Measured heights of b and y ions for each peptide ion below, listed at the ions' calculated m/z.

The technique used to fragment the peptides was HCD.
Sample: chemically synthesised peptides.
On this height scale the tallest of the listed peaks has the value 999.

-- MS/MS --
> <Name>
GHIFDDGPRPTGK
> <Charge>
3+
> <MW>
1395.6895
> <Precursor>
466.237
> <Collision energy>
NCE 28
#Peak m/z | abundance | annotation
147.113 | 224 | y1
195.088 | 902 | b2
204.134 | 100 | y2
308.172 | 295 | b3
356.709 | 750 | y7^2+
402.235 | 65 | y4
414.222 | 455 | y8^2+
471.736 | 159 | y9^2+
545.270 | 705 | y10^2+
570.267 | 124 | b5
597.289 | 94 | b11^2+
601.812 | 999 | y11^2+
625.799 | 117 | b12^2+
685.294 | 186 | b6
712.410 | 124 | y7
942.464 | 102 | y9
1089.532 | 61 | y10

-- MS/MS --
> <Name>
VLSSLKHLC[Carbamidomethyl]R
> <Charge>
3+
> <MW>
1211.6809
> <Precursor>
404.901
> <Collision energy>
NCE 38
#Peak m/z | abundance | annotation
175.119 | 396 | y1
213.160 | 73 | b2
293.150 | 220 | y4^2+
335.150 | 167 | y2
357.197 | 83 | y5^2+
383.235 | 13 | b7^2+
413.739 | 48 | y6^2+
448.234 | 374 | y3
457.255 | 42 | y7^2+
500.771 | 115 | y8^2+
557.313 | 19 | y9^2+
585.293 | 999 | y4
713.388 | 392 | y5
826.472 | 85 | y6
913.504 | 65 | y7
1000.536 | 31 | y8

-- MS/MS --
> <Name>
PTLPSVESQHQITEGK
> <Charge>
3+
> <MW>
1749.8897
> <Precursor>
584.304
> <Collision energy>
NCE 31
#Peak m/z | abundance | annotation
147.113 | 100 | y1
199.108 | 317 | b2
204.134 | 196 | y2
312.192 | 75 | b3
333.177 | 43 | y3
338.187 | 15 | y6^2+
406.717 | 34 | y7^2+
434.225 | 110 | y4
514.262 | 50 | y9^2+
547.309 | 61 | y5
578.783 | 28 | y10^2+
602.801 | 24 | b11^2+
628.318 | 71 | y11^2+
659.344 | 24 | b12^2+
671.833 | 132 | y12^2+
675.367 | 51 | y6
720.360 | 999 | y13^2+
776.902 | 229 | y14^2+
811.420 | 32 | b8
812.426 | 78 | y7
827.426 | 103 | y15^2+
940.485 | 26 | y8
1027.517 | 55 | y9
1156.559 | 53 | y10
1255.628 | 23 | y11
1342.660 | 18 | y12

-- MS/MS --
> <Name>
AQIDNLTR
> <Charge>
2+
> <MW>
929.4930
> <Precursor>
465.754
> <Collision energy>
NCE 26
#Peak m/z | abundance | annotation
175.119 | 28 | y1
200.103 | 495 | b2
276.167 | 52 | y2
309.664 | 3 | y5^2+
313.187 | 30 | b3
366.206 | 17 | y6^2+
389.251 | 30 | y3
430.235 | 16 | y7^2+
503.294 | 150 | y4
618.321 | 436 | y5
655.341 | 2 | b6
731.405 | 999 | y6
859.463 | 6 | y7

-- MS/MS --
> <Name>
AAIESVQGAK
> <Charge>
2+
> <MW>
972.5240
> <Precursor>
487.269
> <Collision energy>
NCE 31
#Peak m/z | abundance | annotation
143.081 | 218 | b2
147.113 | 114 | y1
218.150 | 34 | y2
256.166 | 132 | b3
275.171 | 135 | y3
359.690 | 13 | y7^2+
403.230 | 111 | y4
416.232 | 160 | y8^2+
502.298 | 108 | y5
589.330 | 754 | y6
718.373 | 999 | y7
831.457 | 372 | y8
902.494 | 51 | y9

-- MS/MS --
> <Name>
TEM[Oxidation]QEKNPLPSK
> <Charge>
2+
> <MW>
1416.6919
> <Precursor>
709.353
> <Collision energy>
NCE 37
#Peak m/z | abundance | annotation
147.113 | 169 | y1
231.098 | 151 | b2
234.145 | 292 | y2
331.198 | 999 | y3
378.133 | 42 | b3
439.190 | 31 | b7^2+
444.282 | 30 | y4
487.716 | 23 | b8^2+
506.192 | 33 | b4
541.334 | 109 | y5
594.308 | 23 | y10^2+
635.234 | 53 | b5
655.377 | 51 | y6
763.329 | 38 | b6
783.472 | 47 | y7
877.372 | 174 | b7
912.515 | 47 | y8
974.425 | 23 | b8
1040.573 | 25 | y9
1087.509 | 35 | b9
1187.609 | 10 | y10

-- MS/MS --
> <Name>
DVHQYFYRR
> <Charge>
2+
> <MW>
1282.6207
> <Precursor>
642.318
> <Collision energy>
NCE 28
#Peak m/z | abundance | annotation
175.119 | 365 | y1
352.162 | 192 | b3
480.220 | 74 | b4
535.270 | 280 | y7^2+
584.804 | 999 | y8^2+
643.283 | 59 | b5
790.352 | 32 | b6
804.415 | 86 | y5
932.474 | 96 | y6
1109.516 | 150 | b8

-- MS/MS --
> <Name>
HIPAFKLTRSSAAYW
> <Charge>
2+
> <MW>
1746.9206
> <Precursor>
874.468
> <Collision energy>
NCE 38
#Peak m/z | abundance | annotation
205.097 | 145 | y1
251.150 | 743 | b2
368.160 | 90 | y2
566.309 | 19 | b5
840.400 | 25 | y7
941.448 | 87 | y8
1054.532 | 143 | y9
1182.627 | 100 | y10
1329.695 | 83 | y11
1400.732 | 47 | y12
1497.785 | 999 | y13